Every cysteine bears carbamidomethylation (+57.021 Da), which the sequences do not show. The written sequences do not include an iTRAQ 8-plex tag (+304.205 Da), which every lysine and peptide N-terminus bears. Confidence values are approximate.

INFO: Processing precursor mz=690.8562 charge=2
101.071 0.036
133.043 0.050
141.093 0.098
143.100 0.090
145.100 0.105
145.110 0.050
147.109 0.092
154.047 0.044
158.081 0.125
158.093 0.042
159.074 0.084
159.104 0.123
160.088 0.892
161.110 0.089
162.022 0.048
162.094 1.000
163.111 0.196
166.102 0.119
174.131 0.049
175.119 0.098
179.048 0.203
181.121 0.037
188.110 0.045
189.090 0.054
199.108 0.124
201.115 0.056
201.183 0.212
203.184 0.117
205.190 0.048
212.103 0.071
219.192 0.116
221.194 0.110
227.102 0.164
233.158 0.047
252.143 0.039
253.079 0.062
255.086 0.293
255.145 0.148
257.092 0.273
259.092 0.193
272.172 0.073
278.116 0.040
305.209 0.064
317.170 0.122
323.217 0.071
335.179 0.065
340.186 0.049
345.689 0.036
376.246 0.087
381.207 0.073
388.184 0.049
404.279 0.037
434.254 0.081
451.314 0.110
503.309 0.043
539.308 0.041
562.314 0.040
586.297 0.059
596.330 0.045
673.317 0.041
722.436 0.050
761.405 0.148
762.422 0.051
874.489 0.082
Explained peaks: 101.071 is Q immonium | 133.043 is C(cam) immonium | 179.048 is y(1) | 278.116 is y(2) | 434.254 is b(1) | 562.314 is b(2) | 761.405 is b(4) | 874.489 is b(5)
Assignment: EQQALQTVC - medium, 80%
Measured neutral mass: 1379.698 Da

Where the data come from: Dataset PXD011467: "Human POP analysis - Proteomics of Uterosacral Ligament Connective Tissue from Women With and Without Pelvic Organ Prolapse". The material is from Homo sapiens. Experimental condition: material: uterosacral ligament connective tissue. Proteins were proteolysed with trypsin. Instrument = Q Exactive.